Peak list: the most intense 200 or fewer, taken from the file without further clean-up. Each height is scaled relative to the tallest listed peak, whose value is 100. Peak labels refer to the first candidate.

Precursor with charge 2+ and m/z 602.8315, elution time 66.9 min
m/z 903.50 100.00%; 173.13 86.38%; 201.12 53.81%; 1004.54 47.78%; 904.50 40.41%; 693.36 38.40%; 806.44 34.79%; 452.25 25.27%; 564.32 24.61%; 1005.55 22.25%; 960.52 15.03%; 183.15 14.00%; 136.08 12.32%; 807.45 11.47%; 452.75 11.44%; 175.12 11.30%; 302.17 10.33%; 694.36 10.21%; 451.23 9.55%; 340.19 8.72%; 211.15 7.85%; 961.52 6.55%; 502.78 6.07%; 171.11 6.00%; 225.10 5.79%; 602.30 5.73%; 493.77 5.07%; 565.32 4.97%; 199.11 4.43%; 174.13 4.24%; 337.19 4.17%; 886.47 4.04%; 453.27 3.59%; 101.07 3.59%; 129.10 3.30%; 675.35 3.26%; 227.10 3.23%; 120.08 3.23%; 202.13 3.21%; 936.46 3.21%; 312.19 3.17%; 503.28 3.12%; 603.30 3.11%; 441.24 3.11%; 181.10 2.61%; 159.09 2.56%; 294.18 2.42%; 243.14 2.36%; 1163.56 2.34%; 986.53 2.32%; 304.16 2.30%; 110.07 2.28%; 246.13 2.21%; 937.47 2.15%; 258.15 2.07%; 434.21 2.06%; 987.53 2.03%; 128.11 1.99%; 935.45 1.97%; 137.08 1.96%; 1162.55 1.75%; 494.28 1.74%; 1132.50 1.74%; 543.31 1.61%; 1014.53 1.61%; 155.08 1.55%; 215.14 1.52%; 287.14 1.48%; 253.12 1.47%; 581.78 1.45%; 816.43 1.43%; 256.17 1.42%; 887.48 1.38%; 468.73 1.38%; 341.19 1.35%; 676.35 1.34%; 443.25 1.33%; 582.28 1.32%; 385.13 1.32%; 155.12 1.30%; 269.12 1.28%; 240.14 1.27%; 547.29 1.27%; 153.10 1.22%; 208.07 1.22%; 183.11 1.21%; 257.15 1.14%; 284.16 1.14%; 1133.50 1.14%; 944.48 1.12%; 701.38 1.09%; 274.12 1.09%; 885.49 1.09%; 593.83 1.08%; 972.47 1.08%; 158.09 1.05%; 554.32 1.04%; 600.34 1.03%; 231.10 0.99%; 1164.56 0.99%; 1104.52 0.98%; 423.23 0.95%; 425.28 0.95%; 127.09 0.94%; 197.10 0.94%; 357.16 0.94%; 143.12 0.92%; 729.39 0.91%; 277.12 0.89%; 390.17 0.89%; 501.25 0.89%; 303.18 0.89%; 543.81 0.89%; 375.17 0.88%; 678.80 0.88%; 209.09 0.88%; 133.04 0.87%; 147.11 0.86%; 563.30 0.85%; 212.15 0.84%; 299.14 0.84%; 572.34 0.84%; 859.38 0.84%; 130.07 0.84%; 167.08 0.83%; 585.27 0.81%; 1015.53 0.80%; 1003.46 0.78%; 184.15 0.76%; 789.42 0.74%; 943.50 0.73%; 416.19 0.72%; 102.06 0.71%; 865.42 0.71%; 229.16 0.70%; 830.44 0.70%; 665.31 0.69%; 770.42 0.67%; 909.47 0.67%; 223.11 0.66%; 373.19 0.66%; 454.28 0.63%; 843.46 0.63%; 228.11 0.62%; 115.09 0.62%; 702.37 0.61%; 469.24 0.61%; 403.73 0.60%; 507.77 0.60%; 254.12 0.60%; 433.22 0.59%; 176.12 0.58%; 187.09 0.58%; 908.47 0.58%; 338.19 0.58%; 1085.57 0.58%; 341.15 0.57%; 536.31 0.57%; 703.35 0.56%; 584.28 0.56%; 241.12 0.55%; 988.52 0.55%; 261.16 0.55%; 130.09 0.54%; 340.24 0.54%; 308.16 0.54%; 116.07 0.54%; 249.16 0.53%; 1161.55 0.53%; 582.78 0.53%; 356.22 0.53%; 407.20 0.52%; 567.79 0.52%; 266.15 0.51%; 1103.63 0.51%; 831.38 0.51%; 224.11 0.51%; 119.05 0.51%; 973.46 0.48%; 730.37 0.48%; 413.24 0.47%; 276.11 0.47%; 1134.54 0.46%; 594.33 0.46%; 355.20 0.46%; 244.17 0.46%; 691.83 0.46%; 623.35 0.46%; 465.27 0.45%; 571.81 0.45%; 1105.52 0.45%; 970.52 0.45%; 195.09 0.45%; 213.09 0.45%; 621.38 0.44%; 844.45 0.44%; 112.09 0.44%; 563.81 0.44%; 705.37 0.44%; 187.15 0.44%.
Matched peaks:
m/z 175.12: y1 +R
m/z 304.16: y2 +E
m/z 451.23: y3 +F
m/z 564.32: y4 +L
m/z 693.36: y5 +E
m/z 806.44: y6 +L
m/z 403.73: y6++
m/z 903.50: y7 +P
m/z 452.25: y7++
m/z 1004.54: y8 +T
m/z 502.78: y8++
m/z 1103.63: y9 +V
m/z 201.12: b2 +TV
m/z 302.17: b3 +T
m/z 158.09: y1-NH3
m/z 287.14: y2-NH3
m/z 434.21: y3-NH3
m/z 547.29: y4-NH3
m/z 675.35: y5-H2O
m/z 789.42: y6-NH3
m/z 885.49: y7-H2O
m/z 886.47: y7-NH3
m/z 443.25: y7-H2O++
m/z 986.53: y8-H2O
m/z 493.77: y8-H2O++
m/z 543.31: y9-H2O++
m/z 183.11: b2-H2O
m/z 284.16: b3-H2O
m/z 623.35: b6-H2O
m/z 173.13: a2
m/z 593.83: prec-H2O++
m/z 171.11: int(TP-CO)
m/z 181.10: int(TP-H2O)
m/z 183.15: int(PL-CO)
m/z 199.11: int(TP)
m/z 211.15: int(PL)
m/z 215.14: int(LE-CO)
m/z 243.14: int(LE)
m/z 261.16: int(LF)
m/z 277.12: int(FE)
m/z 294.18: int(TPL-H2O)
m/z 312.19: int(TPL)
m/z 340.19: int(PLE)
m/z 356.22: int(LEL)
m/z 441.24: int(TPLE)
m/z 453.27: int(PLEL)
m/z 600.34: int(PLELF)
m/z 729.39: int(PLELFE)
m/z 102.06: imm(E)
m/z 112.09: imm(R-NH3)
m/z 120.08: imm(F)
m/z 174.13: a2 M+1
m/z 176.12: y1 M+1
m/z 184.15: int(PL-CO) M+1
m/z 202.13: b2 M+1
m/z 212.15: int(PL) M+1
m/z 303.18: b3 M+1
m/z 341.19: int(PLE) M+1
m/z 452.75: y7++ M+1
m/z 454.28: int(PLEL) M+1
m/z 494.28: y8-H2O++ M+1
m/z 503.28: y8++ M+1
m/z 543.81: y9-H2O++ M+1
m/z 565.32: y4 M+1
m/z 594.33: prec-H2O++ M+1
m/z 694.36: y5 M+1
m/z 807.45: y6 M+1
m/z 887.48: y7-NH3 M+1
m/z 904.50: y7 M+1
m/z 1005.55: y8 M+1
Leading candidate: TVTPLELFER
Confidence in the match: very strong, 99%
Mods: none
Molecular formula: C55H89N13O17
Mass error: -1.2 ppm
Cleavages seen: 9 of 9
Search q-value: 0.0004
Order taken from the database: none

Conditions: The biological source of the sample is Zalophus californianus. Recorded for this sample: material: plasma, undepleted. The proteins underwent trypsin digestion. The instrument used was Orbitrap Fusion Lumos.